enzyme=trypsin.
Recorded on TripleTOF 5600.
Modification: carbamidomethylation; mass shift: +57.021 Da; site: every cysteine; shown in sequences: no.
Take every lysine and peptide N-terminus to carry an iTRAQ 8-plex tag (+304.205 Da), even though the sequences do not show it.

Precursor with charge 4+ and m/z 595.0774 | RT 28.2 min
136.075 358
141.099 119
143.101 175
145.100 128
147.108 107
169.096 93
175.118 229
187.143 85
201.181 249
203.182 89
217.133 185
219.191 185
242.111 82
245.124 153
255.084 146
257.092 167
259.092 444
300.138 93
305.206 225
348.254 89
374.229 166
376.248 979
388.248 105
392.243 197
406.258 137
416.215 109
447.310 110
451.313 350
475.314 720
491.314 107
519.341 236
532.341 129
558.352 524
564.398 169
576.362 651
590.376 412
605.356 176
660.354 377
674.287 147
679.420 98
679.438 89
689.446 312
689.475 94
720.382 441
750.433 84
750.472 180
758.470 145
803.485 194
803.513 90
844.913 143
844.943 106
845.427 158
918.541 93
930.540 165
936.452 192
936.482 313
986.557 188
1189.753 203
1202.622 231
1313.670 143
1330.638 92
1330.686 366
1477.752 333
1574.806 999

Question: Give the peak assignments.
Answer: 169.096 int. PA | 175.118 y1 | 245.124 y2-NH3 | 300.138 int. PAM | 348.254 a1 | 376.248 b1 | 475.314 b2 | 558.352 b3-H2O | 576.362 b3 | 660.354 y6 | 689.446 b4 | 803.485 b5 | 986.557 y9 | 1202.622 y11 | 1313.670 y12-NH3 | 1330.686 y12 | 1477.752 y13 | 1574.806 y14

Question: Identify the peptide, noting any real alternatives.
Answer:
1. AVTINPFQSEGLRPAMVSR: 99%